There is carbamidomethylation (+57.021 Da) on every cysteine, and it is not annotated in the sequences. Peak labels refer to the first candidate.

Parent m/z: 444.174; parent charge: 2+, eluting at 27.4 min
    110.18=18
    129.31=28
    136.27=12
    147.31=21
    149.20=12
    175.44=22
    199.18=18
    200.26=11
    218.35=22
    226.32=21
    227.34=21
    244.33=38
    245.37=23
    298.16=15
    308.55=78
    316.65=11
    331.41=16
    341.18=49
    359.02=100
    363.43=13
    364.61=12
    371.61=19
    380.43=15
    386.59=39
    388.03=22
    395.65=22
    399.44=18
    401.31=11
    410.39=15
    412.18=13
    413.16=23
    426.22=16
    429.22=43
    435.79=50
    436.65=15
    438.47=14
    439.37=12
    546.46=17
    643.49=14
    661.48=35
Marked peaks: 341.18 [b(3)-H2O] | 175.44 [y(1)] | 227.34 [b(2)-H2O] | 110.18 [H immonium] | 331.41 [a(3)] | 643.49 [y(5)]
Proposed peptide: EDNCGHR (70%)

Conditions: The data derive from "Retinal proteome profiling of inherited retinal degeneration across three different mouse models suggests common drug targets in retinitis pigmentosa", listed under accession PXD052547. This one is from Mus musculus. Recorded for this sample: material: retina; genotype: RhoP23H/WT heterozygous; health: retinitis pigmentosa model (autosomal dominant). The digestion used trypsin. The mass spectrometer used was Orbitrap Fusion Lumos, with HCD as the fragmentation method. The fragment scans are low resolution (about ±0.5 m/z).